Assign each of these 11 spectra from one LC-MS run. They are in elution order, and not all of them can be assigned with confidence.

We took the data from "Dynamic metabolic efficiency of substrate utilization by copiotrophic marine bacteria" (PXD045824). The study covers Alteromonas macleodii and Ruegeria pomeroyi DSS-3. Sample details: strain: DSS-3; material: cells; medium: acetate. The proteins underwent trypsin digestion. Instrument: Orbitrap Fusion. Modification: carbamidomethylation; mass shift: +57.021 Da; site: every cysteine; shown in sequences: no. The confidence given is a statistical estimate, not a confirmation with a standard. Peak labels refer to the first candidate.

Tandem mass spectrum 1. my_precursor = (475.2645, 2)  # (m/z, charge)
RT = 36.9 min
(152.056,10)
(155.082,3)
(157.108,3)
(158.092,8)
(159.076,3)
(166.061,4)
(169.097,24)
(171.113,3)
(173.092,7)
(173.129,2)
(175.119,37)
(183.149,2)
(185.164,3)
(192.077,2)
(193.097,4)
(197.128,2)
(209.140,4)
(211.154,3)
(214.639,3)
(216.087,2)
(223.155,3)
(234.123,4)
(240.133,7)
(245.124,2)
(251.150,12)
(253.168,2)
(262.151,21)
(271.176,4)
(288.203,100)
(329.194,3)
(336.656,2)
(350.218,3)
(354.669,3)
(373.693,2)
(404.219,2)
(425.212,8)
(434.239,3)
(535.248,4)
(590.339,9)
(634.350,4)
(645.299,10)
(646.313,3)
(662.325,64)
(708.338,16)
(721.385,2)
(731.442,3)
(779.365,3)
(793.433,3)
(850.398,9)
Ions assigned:
y1 +R 175.119
y2 +I 288.203
y6 793.433
b5 662.325
y1-H2O 157.108
y1-NH3 158.092
y2-NH3 271.176
b5-NH3 645.299
Potential peptides: {"RVYQDIR": "speculative"}

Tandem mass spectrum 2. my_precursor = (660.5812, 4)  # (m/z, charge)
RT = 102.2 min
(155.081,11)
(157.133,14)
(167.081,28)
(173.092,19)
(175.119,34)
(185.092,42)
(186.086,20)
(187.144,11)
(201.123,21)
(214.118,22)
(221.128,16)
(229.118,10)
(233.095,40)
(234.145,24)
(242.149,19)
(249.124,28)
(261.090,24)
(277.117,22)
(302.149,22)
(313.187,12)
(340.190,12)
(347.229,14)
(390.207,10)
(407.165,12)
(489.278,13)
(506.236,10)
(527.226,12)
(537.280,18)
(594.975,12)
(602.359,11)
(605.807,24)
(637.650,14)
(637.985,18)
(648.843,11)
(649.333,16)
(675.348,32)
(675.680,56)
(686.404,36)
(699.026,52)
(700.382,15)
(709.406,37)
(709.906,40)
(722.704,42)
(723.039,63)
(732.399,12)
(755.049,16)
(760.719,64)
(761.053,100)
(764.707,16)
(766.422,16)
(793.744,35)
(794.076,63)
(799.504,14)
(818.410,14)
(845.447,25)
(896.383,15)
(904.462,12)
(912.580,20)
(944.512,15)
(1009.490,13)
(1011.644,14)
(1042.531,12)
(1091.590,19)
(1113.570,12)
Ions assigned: none
Potential peptides: not identified

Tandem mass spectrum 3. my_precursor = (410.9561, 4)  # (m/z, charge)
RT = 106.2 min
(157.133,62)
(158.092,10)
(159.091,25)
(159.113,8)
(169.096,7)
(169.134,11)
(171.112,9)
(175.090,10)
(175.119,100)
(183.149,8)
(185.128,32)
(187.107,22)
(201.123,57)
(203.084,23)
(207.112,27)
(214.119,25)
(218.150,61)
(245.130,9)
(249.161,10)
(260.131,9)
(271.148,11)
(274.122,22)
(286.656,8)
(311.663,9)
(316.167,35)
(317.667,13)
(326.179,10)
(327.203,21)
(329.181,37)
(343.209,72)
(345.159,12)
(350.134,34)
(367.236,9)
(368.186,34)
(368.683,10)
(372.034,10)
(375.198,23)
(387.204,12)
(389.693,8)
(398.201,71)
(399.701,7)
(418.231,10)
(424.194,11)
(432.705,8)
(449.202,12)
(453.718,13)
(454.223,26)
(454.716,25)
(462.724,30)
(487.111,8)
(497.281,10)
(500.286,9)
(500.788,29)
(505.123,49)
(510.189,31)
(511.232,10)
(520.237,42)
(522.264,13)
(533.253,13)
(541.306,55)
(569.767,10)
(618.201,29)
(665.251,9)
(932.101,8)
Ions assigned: none
Potential peptides: no confident match

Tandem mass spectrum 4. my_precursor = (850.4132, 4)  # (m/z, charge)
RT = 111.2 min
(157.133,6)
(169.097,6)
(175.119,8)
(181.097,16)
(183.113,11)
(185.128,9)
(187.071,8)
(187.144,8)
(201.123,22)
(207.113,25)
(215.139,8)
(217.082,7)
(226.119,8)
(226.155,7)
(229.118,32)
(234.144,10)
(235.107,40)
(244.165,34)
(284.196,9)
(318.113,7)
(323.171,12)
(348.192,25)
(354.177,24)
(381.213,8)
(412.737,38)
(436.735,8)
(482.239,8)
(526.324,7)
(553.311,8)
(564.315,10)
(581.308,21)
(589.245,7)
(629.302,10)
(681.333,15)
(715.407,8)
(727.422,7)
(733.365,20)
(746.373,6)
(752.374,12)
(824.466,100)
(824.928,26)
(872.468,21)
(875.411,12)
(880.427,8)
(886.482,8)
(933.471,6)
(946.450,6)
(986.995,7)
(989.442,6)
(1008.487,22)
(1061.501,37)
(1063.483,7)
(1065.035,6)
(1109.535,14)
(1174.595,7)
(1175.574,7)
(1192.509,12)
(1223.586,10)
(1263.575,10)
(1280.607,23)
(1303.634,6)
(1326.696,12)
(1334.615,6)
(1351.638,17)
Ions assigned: none
Potential peptides: none found

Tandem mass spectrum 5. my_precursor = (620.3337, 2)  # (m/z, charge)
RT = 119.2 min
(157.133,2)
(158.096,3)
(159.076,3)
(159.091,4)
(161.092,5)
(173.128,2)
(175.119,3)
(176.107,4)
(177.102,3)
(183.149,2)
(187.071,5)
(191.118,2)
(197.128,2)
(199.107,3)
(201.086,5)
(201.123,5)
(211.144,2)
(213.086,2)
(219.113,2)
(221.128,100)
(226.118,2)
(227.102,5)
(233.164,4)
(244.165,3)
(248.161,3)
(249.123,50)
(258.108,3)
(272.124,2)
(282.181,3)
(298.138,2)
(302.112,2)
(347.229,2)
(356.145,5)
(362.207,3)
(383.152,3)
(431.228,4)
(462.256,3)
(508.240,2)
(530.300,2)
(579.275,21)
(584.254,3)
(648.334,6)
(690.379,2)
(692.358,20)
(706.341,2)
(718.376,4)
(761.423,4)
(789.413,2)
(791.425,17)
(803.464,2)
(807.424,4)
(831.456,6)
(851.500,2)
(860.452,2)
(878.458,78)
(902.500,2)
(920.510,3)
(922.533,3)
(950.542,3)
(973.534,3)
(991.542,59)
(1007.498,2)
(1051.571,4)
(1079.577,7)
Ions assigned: none
Potential peptides: unknown

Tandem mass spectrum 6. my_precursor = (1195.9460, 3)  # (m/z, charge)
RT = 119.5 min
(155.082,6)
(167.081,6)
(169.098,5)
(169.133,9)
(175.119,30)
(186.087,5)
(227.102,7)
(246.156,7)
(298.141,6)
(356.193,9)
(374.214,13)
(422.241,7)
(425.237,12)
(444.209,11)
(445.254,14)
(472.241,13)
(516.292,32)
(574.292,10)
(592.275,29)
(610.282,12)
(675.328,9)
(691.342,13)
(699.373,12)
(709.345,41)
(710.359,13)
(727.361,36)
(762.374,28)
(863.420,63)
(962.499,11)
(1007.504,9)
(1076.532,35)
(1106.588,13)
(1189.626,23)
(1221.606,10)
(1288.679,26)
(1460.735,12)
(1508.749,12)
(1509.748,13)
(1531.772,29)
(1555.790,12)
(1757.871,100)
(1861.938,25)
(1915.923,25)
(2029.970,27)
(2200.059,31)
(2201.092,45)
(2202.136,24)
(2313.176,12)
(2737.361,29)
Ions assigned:
y1 +R 175.119
y2 +A 246.156
y11 1288.679
y15 1757.871
b20 2201.092
Potential peptides: {"ARLHGHLQLVGTPDYGLPDCPPGHYRSVFVAR": "tentative"}

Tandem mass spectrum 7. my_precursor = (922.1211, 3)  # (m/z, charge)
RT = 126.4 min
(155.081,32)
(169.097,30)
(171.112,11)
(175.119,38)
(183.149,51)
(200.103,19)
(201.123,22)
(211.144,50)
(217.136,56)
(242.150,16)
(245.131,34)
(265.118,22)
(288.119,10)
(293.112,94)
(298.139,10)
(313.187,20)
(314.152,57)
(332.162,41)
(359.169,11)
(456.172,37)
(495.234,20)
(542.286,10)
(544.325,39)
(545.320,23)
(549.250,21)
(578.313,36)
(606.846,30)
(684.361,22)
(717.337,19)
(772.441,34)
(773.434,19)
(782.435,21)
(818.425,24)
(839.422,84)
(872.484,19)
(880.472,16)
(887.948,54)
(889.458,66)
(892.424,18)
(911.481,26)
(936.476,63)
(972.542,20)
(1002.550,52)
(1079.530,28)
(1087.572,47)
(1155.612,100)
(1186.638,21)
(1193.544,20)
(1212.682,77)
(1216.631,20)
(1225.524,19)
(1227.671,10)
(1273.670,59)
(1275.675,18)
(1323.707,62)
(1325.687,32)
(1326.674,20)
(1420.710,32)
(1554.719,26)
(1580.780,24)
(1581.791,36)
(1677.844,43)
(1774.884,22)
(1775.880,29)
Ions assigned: none
Potential peptides: no reliable match
Part of the spectrum fits: MLSIFDQGPPPPCPAPFNLAAHVMR (3+, m/z 921.79): y1 175.119, b2 245.131, b3 332.162, y4 542.286, y6 684.361, b8 892.424, y10 1155.612, y12 1323.707, y14 1580.780, y15 1677.844, y16 1774.884

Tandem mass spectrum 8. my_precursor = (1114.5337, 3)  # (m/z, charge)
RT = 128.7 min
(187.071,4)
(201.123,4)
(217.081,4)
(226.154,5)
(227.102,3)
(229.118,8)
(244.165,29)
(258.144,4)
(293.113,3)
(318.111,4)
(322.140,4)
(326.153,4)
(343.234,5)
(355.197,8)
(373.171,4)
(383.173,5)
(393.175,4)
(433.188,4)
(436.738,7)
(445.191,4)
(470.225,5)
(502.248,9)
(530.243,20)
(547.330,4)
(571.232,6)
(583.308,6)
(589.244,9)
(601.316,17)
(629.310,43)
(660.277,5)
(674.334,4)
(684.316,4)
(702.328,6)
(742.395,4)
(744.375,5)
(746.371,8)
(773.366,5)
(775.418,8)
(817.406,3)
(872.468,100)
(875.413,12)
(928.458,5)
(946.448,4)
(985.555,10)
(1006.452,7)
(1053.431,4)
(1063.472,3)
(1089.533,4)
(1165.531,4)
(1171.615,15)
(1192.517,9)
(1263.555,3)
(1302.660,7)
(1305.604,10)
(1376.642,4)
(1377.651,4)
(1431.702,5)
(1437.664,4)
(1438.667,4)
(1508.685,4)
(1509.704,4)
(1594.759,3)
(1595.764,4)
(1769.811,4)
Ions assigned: none
Potential peptides: no confident match

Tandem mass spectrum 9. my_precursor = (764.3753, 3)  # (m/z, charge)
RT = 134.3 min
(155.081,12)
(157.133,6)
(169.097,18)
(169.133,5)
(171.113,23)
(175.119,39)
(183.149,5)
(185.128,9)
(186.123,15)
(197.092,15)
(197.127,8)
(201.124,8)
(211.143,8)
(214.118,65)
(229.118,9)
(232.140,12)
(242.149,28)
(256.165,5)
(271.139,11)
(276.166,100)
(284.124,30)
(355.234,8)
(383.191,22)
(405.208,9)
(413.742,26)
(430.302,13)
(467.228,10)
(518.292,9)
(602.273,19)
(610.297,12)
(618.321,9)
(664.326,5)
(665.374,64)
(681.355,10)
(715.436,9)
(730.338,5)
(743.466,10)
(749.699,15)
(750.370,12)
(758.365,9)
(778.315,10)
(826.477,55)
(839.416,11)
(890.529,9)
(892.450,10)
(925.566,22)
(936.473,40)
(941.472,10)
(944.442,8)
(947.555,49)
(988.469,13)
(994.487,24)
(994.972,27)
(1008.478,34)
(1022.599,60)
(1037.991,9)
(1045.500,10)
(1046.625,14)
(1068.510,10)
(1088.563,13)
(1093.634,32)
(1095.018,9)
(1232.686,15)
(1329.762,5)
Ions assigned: none
Potential peptides: no confident match

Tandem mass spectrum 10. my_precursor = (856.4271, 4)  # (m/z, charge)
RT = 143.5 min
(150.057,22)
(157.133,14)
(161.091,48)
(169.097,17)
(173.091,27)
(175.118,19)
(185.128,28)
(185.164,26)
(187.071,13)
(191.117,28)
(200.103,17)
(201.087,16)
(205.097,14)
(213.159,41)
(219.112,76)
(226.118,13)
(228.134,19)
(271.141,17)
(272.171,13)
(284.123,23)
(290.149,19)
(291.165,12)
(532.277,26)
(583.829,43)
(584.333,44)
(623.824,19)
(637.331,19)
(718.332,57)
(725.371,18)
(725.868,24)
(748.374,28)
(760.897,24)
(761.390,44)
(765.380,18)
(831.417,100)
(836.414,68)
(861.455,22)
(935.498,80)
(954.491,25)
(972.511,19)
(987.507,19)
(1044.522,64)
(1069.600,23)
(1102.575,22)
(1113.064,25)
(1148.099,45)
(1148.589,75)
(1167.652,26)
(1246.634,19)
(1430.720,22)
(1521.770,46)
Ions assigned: none
Potential peptides: unassigned

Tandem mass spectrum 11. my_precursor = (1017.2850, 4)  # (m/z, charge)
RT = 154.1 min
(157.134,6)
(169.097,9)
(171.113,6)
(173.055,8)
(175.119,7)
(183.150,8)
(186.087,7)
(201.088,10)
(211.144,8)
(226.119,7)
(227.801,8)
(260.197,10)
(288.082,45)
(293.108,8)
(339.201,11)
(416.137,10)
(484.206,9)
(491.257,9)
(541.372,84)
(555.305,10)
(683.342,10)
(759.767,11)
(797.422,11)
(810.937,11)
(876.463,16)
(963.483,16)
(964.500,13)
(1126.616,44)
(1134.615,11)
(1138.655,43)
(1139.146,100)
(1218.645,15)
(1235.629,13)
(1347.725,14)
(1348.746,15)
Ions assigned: none
Potential peptides: not identified